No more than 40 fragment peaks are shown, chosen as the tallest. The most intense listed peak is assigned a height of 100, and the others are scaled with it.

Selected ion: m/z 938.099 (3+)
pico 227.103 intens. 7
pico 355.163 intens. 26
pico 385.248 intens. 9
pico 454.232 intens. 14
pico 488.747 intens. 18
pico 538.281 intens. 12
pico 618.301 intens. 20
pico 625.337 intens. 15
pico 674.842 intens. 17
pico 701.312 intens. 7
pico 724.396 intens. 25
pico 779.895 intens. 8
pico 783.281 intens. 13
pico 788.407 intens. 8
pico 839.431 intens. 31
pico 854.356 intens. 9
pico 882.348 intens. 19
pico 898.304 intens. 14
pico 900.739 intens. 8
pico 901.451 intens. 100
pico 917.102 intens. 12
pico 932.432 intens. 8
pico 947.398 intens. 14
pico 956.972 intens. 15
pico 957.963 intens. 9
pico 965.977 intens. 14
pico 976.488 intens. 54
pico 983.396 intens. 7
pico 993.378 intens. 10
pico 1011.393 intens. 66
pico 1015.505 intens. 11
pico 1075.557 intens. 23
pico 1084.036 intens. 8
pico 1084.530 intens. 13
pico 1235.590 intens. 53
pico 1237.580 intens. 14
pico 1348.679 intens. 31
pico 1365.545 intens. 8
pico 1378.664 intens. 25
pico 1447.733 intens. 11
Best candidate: ISM[Oxidation]FC[Trioxidation]HVEPEQVIC[Carbamidomethyl]VHDVSSIYR, 0.85
Modified residues: oxidation on M3, trioxidation on C5 and carbamidomethylation on C14
Explained intensity: 88%
Bonds covered: 13 of 22
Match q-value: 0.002
Neutral mass: 2811.275 Da
Fragment annotation:
| m/z | ion |
|---|---|
| 227.103 | int. EP |
| 355.163 | int. PEQ |
| 454.232 | int. PEQV |
| 488.747 | y8^2 |
| 538.281 | y9^2 |
| 618.301 | y10^2 |
| 625.337 | y5 |
| 674.842 | y11^2 |
| 724.396 | y6 |
| 779.895 | y13-NH3^2 |
| 783.281 | b6 |
| 788.407 | y13^2 |
| 839.431 | y7 |
| 854.356 | a7 |
| 882.348 | b7 |
| 901.451 | y15^2 |
| 932.432 | p-NH3^3 |
| 947.398 | b8-CH4SO |
| 956.972 | y16-H2O^2 |
| 965.977 | y16^2 |
| 976.488 | y8 |
| 983.396 | a8 |
| 993.378 | b8-H2O |
| 1011.393 | b8 |
| 1015.505 | y17^2 |
| 1075.557 | y9 |
| 1084.036 | y18^2 |
| 1084.530 | y18^2+i |
| 1235.590 | y10 |
| 1348.679 | y11 |
| 1365.545 | b11 |
| 1447.733 | y12 |

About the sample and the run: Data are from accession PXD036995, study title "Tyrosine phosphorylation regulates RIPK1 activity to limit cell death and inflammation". Organism of origin: Homo sapiens. The digestion used trypsin. The fragmentation method was HCD, and the measurements were made on Orbitrap Fusion.